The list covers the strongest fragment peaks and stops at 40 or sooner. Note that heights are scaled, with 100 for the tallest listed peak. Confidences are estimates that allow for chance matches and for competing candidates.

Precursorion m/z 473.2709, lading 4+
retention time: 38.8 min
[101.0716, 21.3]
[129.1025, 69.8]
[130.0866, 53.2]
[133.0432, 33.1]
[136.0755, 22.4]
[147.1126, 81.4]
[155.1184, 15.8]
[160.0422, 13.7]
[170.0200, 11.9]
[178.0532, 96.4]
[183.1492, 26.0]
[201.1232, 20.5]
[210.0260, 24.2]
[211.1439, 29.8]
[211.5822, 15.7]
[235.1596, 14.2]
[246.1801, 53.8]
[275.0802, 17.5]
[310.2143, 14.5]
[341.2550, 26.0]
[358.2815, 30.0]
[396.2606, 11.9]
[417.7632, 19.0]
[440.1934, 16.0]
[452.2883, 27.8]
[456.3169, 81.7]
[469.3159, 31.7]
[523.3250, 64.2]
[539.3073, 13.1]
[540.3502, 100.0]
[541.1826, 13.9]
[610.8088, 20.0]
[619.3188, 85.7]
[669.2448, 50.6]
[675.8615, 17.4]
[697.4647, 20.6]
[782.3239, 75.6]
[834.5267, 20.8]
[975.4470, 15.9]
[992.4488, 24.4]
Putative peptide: KLVQALC[Carbamidomethyl]NEHQIPLVK - 99%
Mods: carbamidomethylation on C7
Formula: C84H144N24O23S
Calculated monoisotopic mass: 1889.0557 Da
Error: -0.6 ppm
Backbone bonds with an ion: 10 of 15
What each peak is: {"b5": 540.3502, "y10++": 619.3188, "y4": 456.3169, "y1": 147.1126, "y1-H2O": 129.1025, "b5-NH3": 523.3250, "y2": 246.1801, "y1-NH3": 130.0866, "C(cam) immonium": 133.0432, "b4": 469.3159, "internal-IP": 211.1439, "b4-NH3": 452.2883, "b3": 341.2550, "internal-IP-CO": 183.1492, "Q immonium": 101.0716, "y7": 834.5267, "y6": 697.4647, "y10-NH3++": 610.8088, "y7++": 417.7632, "internal-C[Carbamidomethyl]N": 275.0802, "y11++": 675.8615, "internal-PLV": 310.2143, "b4++": 235.1596, "internal-C[Carbamidomethyl]NEH": 541.1826, "y9++": 539.3073}

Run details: Enzyme used for proteolysis: trypsin. Recorded with HCD fragmentation (instrument: Q Exactive).